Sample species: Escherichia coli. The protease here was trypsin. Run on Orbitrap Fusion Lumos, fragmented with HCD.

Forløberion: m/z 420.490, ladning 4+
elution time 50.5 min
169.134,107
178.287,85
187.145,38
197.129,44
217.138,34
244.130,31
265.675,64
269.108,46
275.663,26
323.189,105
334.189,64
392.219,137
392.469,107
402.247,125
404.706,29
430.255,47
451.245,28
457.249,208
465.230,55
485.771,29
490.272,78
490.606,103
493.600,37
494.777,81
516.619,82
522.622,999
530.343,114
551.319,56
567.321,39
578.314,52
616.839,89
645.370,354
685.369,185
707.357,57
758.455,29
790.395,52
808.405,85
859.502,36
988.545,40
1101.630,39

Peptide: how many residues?
It has 14 residues.

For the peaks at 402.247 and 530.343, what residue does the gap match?
The spacing of 128.096 matches lysine (K), whose residue mass is 128.095.

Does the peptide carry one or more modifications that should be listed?
The answer is yes: deamidation on N10.

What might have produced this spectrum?
IPVHMIETIN(+0.98)KLNR, confident

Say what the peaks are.
y13^3+ = 522.62; y5 = 645.37; y11^3+ = 457.25; y11^2+ = 685.37; y13^4+ = 392.22; y3 = 402.25; y4 = 530.34; int. PV-CO = 169.13; y13^4+ M+1 = 392.47; y5^2+ = 323.19; y12^3+ M+1 = 490.61; y10^2+ = 616.84; y8^2+ = 494.78; y12^3+ = 490.27; int. PVH = 334.19; y4^2+ = 265.68; int. PVHMIE = 707.36; y9^2+ = 551.32; int. PVHM = 465.23; b5 = 578.31; y7^2+ = 430.26; int. HM = 269.11; int. PV = 197.13; y8 = 988.55; y9 = 1101.63; y7 = 859.50; int. N(+0.98)K = 244.13; y6 = 758.46; y8-H2O^2+ = 485.77